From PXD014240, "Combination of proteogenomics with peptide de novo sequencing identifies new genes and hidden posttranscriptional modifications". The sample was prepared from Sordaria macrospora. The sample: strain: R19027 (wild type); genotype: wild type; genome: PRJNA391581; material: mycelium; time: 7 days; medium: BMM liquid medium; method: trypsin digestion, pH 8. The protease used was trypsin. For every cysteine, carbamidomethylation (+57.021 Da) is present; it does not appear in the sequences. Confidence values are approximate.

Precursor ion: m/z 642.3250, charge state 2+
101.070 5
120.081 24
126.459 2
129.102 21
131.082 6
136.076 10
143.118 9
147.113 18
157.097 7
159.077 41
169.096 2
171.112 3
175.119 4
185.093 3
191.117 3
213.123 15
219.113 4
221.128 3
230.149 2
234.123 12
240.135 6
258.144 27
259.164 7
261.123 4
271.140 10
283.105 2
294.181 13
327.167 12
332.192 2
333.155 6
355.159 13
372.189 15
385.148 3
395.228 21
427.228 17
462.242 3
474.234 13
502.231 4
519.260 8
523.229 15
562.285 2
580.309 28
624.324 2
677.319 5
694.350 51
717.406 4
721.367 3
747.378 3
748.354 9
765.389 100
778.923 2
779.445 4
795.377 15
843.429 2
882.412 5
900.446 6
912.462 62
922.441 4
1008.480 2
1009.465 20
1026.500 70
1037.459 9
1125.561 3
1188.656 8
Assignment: TGVNFANGQTFK - confident, 99%
Modifications: none | Share of listed intensity explained: 74% | Cleavages seen: 9 of 11 | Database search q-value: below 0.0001 | Source protein: mitogen-activated protein kinase kinase (SMACR_01279, A0A8S8ZUP6) | Residues: 286-297 | Taxon: Sordaria macrospora | Order not fixed by the main ion series: T1-G2, G8-Q9
Peak annotations:
  101.070 Q immonium
  120.081 F immonium
  129.102 y1-H2O
  131.082 a2
  147.113 y1
  157.097 int. GV
  159.077 b2
  191.117 int. FA-CO
  219.113 int. FA
  230.149 a3
  240.135 b3-H2O
  258.144 b3
  271.140 int. GVN
  294.181 y2
  333.155 int. NFA
  355.159 b4-NH3
  372.189 b4
  395.228 y3
  502.231 b5-NH3
  519.260 b5
  580.309 y5
  677.319 y6-NH3
  694.350 y6
  747.378 y7-H2O
  748.354 y7-NH3
  765.389 y7
  912.462 y8
  1008.480 y9-H2O
  1009.465 y9-NH3
  1026.500 y9
  1125.561 y10